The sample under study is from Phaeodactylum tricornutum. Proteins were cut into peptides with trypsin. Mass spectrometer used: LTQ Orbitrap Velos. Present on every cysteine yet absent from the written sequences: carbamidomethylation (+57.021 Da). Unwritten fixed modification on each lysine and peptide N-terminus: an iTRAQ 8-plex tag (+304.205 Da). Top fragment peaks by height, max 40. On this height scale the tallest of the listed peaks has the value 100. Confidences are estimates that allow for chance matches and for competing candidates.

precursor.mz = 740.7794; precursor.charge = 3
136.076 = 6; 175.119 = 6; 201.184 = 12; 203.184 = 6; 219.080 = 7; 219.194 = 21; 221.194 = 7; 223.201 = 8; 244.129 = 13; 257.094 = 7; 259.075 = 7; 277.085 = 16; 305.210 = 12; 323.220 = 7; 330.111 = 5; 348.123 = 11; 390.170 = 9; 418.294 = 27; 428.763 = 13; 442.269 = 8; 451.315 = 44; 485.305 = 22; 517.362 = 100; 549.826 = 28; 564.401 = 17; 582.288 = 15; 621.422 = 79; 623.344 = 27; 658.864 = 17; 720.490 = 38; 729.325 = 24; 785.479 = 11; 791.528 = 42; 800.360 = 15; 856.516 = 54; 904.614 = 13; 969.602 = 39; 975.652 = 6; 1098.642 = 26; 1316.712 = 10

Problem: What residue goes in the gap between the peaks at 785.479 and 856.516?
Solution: Difference 71.037, in line with alanine (A) (residue mass 71.037).

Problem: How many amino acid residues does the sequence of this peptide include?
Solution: Peptide length = 17 residues.

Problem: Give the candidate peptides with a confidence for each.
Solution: LVPGGGAIEM(+15.99)ALAVGLK
Estimated confidence: 0.99
Alternative assignments: none close

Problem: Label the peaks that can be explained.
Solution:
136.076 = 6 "unknown"; 175.119 = 6 "unknown"; 201.184 = 12 "unknown"; 203.184 = 6 "unknown"; 219.080 = 7 "internal M(+15.99)A"; 219.194 = 21 "unknown"; 221.194 = 7 "unknown"; 223.201 = 8 "unknown"; 244.129 = 13 "unknown"; 257.094 = 7 "unknown"; 259.075 = 7 "internal EM(+15.99)-H2O"; 277.085 = 16 "internal EM(+15.99)"; 305.210 = 12 "intact tag"; 323.220 = 7 "unknown"; 330.111 = 5 "internal EM(+15.99)A-H2O"; 348.123 = 11 "internal EM(+15.99)A"; 390.170 = 9 "internal IEM(+15.99)"; 418.294 = 27 "b1+"; 428.763 = 13 "unknown"; 442.269 = 8 "unknown"; 451.315 = 44 "y1+"; 485.305 = 22 "unknown"; 517.362 = 100 "b2+"; 549.826 = 28 "unknown"; 564.401 = 17 "y2+"; 582.288 = 15 "unknown"; 621.422 = 79 "y3+"; 623.344 = 27 "unknown"; 658.864 = 17 "unknown"; 720.490 = 38 "y4+"; 729.325 = 24 "unknown"; 785.479 = 11 "b6+"; 791.528 = 42 "y5+"; 800.360 = 15 "unknown"; 856.516 = 54 "b7+"; 904.614 = 13 "y6+"; 969.602 = 39 "b8+"; 975.652 = 6 "y7+"; 1098.642 = 26 "b9+"; 1316.712 = 10 "b11+"

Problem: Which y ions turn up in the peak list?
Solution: y1, y2, y3, y4, y5, y6 and y7.

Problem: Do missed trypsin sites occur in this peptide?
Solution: Missed cleavages: none.

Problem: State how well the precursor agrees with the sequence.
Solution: The mass error is -0.4 ppm, as the calculated m/z is 740.7797.

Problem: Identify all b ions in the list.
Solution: b1, b2, b6, b7, b8, b9 and b11.